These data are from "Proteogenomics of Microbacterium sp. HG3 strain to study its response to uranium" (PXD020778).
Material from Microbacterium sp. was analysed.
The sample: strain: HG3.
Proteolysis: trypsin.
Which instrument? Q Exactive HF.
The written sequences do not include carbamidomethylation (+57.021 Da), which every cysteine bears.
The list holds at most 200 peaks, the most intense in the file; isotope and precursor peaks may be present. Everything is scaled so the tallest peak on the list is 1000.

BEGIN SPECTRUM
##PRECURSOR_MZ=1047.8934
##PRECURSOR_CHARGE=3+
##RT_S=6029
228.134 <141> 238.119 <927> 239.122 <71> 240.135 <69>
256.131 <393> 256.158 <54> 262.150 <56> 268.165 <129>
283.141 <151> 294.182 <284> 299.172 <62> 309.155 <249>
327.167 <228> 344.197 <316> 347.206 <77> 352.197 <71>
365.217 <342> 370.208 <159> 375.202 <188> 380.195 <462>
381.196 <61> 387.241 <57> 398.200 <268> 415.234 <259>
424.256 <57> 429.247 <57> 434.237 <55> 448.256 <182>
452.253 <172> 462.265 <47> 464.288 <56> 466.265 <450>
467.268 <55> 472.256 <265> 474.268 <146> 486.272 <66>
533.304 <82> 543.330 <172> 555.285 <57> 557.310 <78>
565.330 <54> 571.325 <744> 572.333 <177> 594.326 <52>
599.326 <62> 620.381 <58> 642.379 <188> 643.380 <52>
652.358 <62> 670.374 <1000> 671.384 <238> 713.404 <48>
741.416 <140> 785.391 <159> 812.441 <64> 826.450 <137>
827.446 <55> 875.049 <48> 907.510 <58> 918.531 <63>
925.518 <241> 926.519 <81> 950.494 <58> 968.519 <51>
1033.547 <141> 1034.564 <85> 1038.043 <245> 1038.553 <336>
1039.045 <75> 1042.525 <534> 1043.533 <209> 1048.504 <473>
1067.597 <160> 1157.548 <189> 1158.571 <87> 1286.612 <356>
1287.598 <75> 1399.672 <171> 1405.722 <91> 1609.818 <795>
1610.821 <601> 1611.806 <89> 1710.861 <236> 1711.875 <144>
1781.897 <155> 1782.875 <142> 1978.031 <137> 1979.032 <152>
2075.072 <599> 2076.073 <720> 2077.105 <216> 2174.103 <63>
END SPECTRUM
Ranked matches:
  AAPSAPVFAGVVPPVATPLLEDGSIDHASLSR (0.99)
Chemical formula: C141H225N37O44
Intensity explained: 77%
Observed mass: 3140.658 Da
Specificity: one end was not made by the enzyme
Fragment assignments:
y6 670.374
internal APS-H2O 238.119
y15 1609.818
internal PVFAGV 571.325
y20 M+1 2076.073
y15 M+1 1610.821
y20 2075.072
y10 1042.525
b5-H2O 380.195
internal PPVAT 466.265
internal APS 256.131
y12 1286.612
internal PPVA 365.217
y20²⁺ M+1 1038.553
internal PVF 344.197
internal VPP 294.182
b5 398.200
internal PVFAG 472.256
internal APVF 415.234
b4-H2O 309.155
y20²⁺ 1038.043
y6 M+1 671.384
y16 1710.861
b4 327.167
y10 M+1 1043.533
y11 1157.548
internal VFAG 375.202
internal PVFAGV M+1 572.333
internal PSAPV 452.253
y13 1399.672
b12 1067.597
a5 370.208
y7 785.391
y17 1781.897
y19 M+1 1979.032
y16 M+1 1711.875
internal AGV 228.134
y19 1978.031
internal APV 268.165
y5 533.304
internal APS-H2O M+1 239.122
b3 240.135
b9 812.441
y6-H2O 652.358
a4 299.172
b5-H2O M+1 381.196
b11-H2O 950.494
y2 262.150
internal PPVAT M+1 467.268
b7 594.326
b11 968.519
y4 462.265